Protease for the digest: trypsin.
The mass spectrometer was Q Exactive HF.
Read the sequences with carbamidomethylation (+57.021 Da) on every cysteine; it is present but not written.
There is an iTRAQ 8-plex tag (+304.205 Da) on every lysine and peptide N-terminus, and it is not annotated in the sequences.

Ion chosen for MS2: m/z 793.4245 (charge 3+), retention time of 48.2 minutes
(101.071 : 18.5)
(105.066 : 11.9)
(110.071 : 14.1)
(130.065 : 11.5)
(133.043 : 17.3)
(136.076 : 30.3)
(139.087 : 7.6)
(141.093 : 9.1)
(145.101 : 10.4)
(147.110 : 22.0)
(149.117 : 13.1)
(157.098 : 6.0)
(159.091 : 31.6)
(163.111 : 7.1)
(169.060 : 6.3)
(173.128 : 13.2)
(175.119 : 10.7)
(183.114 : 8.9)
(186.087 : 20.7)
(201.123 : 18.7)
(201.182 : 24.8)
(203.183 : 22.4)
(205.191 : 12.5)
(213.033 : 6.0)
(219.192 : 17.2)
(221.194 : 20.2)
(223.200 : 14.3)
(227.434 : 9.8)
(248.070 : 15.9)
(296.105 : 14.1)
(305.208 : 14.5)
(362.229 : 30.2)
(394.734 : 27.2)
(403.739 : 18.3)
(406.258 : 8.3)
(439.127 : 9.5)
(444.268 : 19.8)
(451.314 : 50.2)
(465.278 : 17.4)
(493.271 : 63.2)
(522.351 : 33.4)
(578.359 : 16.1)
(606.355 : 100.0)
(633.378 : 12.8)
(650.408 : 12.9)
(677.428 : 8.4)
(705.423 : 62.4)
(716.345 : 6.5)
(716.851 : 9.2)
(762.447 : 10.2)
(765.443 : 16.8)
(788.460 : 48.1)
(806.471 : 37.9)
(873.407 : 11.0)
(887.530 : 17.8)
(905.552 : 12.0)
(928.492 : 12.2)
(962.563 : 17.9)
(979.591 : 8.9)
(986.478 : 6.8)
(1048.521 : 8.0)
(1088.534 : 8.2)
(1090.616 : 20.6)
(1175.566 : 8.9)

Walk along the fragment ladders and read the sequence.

The precursor sits at m/z 793.4245 with charge 3+, so the neutral mass is 2377.252 Da.

y series, C-terminal residue first, counted from water plus a proton (19.018):
y1 451.314: +432.296 = K(+304.21)
y2 522.351: +71.037 = A
y3 650.408: +128.057 = Q
y4 765.443: +115.035 = D
y5 928.492: +163.049 = Y
y6 1088.534: +160.042 = C(+57.02)
y7 1175.566: +87.032 = S
Remainder from the last y ion to MH+: 1202.69 = residues left unassigned

b ions, from the N-terminus, starting at a proton (1.007):
b1 362.229: +361.222 = G with the terminal +304.21
b2 493.271: +131.042 = M
b3 606.355: +113.084 = L/I
b4 705.423: +99.068 = V
b5 806.471: +101.048 = T
b6 905.552: +99.081 = V
b7 962.563: +57.011 = G
b8 1090.616: +128.053 = Q

Across the two ladders, b 1090.616 to the complement of y 1175.566: 113.08 = L/I

The matched sequence, GMLVTVGQLSCYDQAK, has a theoretical mass of 2377.260 Da. The mass differences alone cannot distinguish L from I.

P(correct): 0.99
What each peak is:
606.36  b3
493.27  b2
705.42  b4
451.31  y1
788.46  b5-H2O
806.47  b5
522.35  y2
136.08  imm Y
362.23  b1
186.09  int GQ
1090.62  b8
201.12  int VT
101.07  imm Q
962.56  b7
887.53  b6-H2O
465.28  a2
133.04  imm C(cam)
765.44  y4
578.36  a3
248.07  int SC
173.13  int VT-CO
650.41  y3
633.38  y3-NH3
928.49  y5
905.55  b6
439.13  int CYD
183.11  int VT-H2O
1175.57  y7
677.43  a4
1088.53  y6
157.10  int VG